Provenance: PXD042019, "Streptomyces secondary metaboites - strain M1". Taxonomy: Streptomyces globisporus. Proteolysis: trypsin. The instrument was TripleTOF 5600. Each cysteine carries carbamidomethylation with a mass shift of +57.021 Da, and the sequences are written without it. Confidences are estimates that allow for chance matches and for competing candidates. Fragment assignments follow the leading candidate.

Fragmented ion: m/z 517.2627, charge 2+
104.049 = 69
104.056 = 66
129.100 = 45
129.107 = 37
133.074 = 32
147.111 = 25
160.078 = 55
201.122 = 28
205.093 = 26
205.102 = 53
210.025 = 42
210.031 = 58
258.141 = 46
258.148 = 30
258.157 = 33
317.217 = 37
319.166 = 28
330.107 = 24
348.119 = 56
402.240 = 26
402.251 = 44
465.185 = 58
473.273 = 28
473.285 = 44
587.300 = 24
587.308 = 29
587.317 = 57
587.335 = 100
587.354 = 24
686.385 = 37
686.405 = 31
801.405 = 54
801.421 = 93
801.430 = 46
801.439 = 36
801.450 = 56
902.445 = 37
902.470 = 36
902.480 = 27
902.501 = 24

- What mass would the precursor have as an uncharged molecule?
  It is 1032.511 Da, since (m/z − 1.00728) × 2 gives that value.

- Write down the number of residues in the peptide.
  10 amino acid residues.

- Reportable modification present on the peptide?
  None to report.

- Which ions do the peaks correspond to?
  402.251 → y4+
473.285 → y5+
587.317 → y6+
686.385 → y7+
801.421 → y8+
902.470 → y9+
348.119 → b3+
330.107 → b3-H2O+
205.102 → a2+

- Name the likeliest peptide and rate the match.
  MTDVNAAVGR (confidence 90%)

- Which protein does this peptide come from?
  Aminotransferase, DegT/DnrJ/EryC1/StrS family (SGL43_01643, A0ABN8V040), residues 231 to 240.

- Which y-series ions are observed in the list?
  y4, y5, y6, y7, y8 and y9.